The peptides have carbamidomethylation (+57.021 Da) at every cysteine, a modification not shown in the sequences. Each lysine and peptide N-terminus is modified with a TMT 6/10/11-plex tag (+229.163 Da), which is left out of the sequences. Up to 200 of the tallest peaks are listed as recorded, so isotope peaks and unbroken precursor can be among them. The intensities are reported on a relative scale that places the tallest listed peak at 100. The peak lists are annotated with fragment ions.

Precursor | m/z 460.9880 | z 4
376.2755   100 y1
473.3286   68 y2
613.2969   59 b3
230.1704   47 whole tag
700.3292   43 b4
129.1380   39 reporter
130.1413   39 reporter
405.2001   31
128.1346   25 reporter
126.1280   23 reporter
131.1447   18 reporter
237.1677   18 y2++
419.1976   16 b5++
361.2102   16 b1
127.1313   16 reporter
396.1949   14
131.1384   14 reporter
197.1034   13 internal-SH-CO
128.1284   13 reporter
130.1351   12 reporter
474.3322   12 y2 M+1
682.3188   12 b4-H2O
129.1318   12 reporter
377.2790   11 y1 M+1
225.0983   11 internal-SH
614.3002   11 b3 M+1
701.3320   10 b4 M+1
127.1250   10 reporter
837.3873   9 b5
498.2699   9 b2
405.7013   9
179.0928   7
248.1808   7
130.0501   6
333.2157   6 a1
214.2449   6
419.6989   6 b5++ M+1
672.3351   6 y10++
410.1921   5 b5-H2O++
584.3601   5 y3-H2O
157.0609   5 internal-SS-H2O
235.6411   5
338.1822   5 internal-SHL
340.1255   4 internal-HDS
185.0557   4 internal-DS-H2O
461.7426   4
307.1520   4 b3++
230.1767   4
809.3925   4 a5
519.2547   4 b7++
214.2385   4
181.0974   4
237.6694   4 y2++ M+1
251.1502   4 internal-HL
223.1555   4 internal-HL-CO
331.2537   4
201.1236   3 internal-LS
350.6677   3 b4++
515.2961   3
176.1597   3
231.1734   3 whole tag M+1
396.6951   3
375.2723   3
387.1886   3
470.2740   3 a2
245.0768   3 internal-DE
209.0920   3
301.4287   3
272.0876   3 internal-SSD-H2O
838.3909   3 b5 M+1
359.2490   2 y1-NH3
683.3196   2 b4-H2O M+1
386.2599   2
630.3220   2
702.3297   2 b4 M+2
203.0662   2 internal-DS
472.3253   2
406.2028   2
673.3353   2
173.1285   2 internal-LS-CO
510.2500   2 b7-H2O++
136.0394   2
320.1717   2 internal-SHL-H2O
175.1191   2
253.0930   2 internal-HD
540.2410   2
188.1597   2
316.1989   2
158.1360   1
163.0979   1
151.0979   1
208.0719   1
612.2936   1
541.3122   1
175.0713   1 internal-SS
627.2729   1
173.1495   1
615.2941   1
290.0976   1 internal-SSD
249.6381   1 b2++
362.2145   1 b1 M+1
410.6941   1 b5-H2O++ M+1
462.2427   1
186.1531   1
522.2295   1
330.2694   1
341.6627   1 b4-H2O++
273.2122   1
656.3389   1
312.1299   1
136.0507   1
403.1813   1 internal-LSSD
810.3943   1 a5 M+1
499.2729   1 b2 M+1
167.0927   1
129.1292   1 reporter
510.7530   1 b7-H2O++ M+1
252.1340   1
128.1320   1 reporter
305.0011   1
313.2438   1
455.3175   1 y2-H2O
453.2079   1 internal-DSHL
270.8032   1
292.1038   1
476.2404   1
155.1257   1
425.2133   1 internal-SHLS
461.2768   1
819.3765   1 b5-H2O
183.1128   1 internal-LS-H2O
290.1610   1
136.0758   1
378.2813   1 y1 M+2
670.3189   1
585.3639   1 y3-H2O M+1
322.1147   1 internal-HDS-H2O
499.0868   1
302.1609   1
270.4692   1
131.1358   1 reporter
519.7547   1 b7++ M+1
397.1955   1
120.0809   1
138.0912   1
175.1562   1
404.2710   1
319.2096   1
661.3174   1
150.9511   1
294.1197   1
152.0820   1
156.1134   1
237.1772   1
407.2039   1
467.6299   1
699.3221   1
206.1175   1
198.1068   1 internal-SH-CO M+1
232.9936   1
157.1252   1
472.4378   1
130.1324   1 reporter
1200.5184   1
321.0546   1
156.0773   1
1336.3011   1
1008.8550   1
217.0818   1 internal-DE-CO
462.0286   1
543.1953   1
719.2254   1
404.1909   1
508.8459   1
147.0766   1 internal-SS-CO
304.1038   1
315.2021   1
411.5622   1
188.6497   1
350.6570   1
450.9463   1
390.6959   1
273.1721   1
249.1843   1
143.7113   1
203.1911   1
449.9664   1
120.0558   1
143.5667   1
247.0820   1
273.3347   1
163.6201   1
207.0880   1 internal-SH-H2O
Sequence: MHDSHLSSDEPK, firm
Formula: C72[13C]8H127N19[15N]2O26S | Error: +2.1 ppm | Explained intensity: 80% | Organism: Mus musculus

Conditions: Sample species: Mus musculus. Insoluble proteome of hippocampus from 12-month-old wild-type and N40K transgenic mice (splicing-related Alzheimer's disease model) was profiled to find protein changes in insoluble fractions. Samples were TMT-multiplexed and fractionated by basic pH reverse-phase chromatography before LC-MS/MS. Recorded for this sample: run type: fraction series; material: hippocampus; time: 12 months of age; extract: RIPA-insoluble fraction (8 M urea, 2% SDS); tmt mix: wild type and N40K transgenic; fraction: 30. Proteolysis was carried out with trypsin. Setup: Q Exactive HF, HCD.